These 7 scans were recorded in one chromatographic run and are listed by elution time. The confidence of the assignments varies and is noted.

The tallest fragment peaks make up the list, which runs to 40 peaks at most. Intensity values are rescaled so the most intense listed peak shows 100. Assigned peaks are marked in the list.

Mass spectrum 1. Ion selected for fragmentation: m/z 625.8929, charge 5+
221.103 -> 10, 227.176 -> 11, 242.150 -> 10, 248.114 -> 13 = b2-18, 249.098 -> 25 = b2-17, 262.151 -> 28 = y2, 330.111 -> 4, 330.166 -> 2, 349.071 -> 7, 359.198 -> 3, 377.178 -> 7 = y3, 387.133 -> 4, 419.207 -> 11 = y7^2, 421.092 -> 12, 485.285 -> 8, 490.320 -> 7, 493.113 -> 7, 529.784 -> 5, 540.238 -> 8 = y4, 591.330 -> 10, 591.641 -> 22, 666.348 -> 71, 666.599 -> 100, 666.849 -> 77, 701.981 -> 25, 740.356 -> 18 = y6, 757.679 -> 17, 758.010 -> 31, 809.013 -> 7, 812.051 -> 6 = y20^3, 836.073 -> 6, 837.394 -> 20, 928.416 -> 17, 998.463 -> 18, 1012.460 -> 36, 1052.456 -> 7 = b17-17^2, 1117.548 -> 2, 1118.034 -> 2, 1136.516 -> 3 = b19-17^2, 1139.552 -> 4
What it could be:
  QHPEEASERGYFQRFEEPAPLSYDSR - about even, 60%

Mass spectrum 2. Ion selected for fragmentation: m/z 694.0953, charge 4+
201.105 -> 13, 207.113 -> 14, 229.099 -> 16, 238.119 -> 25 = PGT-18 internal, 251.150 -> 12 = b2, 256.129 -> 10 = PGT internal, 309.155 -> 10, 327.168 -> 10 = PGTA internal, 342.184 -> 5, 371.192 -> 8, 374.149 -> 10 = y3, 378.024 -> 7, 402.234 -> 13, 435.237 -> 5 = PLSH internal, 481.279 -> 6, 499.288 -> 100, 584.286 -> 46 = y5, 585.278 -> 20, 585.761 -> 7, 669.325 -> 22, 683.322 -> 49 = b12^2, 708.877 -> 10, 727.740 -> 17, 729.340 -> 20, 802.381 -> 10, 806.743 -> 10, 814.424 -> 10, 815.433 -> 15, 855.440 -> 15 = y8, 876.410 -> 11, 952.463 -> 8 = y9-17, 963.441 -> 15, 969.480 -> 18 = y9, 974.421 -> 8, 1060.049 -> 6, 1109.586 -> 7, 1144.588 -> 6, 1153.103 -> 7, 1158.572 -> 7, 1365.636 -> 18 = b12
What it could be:
  LHM(ox)AQHYQSGPVPGTAINGTLPLSHM - about even, 60%
Likely interfering peptide: TGQPMINLYTDRETGKLKGEATVSFDDPPSAK [z=5] - 402.234 y4, 499.288 y5, 729.340 y7, 876.410 y8, 963.441 y9

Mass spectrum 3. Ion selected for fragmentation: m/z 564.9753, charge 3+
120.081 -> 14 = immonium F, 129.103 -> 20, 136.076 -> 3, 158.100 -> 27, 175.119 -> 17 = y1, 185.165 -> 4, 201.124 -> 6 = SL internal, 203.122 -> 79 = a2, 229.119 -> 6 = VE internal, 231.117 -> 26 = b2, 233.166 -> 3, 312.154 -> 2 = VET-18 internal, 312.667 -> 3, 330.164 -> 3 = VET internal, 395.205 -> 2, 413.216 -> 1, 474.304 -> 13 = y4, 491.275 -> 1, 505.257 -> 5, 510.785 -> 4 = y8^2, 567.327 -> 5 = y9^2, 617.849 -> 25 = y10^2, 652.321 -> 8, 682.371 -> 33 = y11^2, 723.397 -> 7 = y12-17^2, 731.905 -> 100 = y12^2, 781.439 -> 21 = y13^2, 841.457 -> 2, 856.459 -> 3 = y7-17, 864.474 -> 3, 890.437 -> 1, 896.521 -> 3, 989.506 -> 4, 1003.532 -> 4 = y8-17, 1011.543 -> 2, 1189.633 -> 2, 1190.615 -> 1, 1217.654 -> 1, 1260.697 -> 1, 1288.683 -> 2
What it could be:
  MVVETLFQRDSLVR - almost certain, 99%

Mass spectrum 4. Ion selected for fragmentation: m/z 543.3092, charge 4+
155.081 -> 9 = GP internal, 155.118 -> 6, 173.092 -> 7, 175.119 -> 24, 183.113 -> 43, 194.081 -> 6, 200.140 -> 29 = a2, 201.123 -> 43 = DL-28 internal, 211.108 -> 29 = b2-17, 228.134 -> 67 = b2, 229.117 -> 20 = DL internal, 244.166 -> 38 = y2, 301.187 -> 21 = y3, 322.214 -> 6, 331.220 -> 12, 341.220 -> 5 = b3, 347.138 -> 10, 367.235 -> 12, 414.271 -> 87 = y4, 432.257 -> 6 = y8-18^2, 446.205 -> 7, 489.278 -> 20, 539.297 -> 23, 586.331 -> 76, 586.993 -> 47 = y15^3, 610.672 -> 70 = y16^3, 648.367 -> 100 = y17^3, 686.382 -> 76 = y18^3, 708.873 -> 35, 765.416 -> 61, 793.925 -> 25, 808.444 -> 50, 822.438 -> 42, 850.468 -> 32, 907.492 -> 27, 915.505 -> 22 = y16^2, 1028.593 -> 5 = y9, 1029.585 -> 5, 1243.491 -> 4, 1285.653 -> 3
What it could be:
  LNLASRLPNYFVRPDLGPK - highly likely, 90%

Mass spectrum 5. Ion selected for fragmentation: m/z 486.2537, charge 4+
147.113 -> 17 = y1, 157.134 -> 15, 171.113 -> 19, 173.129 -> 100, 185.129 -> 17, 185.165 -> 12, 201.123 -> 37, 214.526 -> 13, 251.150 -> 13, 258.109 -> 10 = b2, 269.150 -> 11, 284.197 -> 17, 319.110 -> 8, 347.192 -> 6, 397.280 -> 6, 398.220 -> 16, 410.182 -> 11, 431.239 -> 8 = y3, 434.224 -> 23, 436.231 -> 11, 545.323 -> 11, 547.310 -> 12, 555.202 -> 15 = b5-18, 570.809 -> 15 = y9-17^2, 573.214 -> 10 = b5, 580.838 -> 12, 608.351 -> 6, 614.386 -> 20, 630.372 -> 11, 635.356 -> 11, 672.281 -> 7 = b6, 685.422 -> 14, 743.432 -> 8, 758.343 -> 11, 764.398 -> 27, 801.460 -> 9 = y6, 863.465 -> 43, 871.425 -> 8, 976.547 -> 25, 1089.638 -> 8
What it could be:
  QEEADVIQEVLEKHFK - highly likely, 90%

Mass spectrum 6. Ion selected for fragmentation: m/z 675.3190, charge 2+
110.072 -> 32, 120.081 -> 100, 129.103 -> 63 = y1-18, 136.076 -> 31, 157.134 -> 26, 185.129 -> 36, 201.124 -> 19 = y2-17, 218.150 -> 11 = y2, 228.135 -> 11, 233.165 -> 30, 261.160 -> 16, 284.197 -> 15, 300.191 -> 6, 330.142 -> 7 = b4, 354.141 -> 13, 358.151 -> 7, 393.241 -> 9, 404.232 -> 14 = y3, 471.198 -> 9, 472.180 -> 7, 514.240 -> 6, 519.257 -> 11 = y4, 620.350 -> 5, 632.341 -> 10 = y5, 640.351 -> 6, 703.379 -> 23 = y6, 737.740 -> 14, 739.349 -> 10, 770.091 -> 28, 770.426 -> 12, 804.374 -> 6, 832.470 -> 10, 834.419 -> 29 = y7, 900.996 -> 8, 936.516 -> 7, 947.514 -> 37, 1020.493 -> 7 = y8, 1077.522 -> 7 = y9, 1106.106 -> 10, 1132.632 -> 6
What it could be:
  ASNGWMALDWAK - almost certain, 99%

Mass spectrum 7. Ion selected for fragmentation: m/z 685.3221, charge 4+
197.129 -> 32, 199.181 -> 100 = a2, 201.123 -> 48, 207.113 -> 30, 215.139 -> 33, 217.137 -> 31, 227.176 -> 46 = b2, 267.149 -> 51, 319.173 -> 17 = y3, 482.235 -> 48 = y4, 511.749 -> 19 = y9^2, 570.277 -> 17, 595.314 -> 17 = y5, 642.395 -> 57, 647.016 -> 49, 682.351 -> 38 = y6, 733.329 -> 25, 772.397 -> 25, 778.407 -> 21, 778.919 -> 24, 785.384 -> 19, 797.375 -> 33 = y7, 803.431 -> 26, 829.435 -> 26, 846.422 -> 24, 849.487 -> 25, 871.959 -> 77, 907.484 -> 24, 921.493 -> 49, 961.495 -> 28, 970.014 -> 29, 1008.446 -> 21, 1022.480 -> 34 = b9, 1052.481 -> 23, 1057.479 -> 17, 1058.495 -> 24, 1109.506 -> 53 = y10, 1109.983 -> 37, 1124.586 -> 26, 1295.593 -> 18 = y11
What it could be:
  LIFFDGEEAFHHWSPQDSLYGSR - highly likely, 90%

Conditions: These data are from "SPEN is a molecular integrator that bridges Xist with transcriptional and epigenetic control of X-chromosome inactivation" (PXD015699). Species: Mus musculus. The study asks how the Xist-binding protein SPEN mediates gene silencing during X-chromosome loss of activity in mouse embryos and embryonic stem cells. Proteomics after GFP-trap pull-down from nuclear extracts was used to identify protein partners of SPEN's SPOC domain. Recorded for this sample: material: nuclear extract; extract: GFP-trap immunoprecipitate. Digest: trypsin. Mass spectrometer: Q Exactive HF-X. Fragmentation method: HCD.